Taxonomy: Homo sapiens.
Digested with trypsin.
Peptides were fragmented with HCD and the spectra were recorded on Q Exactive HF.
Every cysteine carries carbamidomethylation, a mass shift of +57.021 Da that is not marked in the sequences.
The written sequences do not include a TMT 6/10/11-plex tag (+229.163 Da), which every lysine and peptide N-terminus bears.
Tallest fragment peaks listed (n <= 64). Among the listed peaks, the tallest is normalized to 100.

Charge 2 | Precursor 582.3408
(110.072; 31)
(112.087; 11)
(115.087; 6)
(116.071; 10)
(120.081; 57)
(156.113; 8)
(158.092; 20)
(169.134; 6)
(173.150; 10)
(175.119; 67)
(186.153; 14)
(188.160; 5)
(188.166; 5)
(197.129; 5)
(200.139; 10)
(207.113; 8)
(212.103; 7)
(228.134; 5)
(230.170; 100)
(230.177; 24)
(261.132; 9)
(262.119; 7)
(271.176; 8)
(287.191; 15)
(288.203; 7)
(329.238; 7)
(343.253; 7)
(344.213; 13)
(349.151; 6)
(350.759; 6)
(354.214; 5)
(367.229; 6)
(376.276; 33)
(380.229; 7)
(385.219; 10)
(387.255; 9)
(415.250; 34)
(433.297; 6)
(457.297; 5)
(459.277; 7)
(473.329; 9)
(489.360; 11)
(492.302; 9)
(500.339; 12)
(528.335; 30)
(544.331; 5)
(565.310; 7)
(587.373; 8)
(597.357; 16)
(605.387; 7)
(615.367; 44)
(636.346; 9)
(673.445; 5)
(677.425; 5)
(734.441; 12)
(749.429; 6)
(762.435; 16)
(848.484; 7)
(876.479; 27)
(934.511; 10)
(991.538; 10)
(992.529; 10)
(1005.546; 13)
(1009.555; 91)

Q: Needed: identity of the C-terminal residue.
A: Arginine, written R.

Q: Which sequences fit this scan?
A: GQLSFNLR (99%)

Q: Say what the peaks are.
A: cleaved tag at 230.170, y1 at 175.119, imm. F at 120.081, b4 at 615.367, b2 at 415.250, b3 at 528.335, b6 at 876.479, y1-NH3 at 158.092, b5 at 762.435, b4-H2O at 597.357, b1 at 287.191, a5 at 734.441, a3 at 500.339, imm. R-NH3 at 112.087, y3-NH3 at 385.219, a2 at 387.255, y5 at 636.346, y2-NH3 at 271.176, a4 at 587.373, a6 at 848.484, y2 at 288.203, y6 at 749.429, int(SFN) at 349.151

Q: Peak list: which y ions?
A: y1, y2, y5 and y6.

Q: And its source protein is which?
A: Neural cell adhesion molecule L1 (L1CAM, P32004), residues 964 to 971.

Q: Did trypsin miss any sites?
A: No missed cleavages.

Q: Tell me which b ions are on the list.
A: b1, b2, b3, b4, b5 and b6.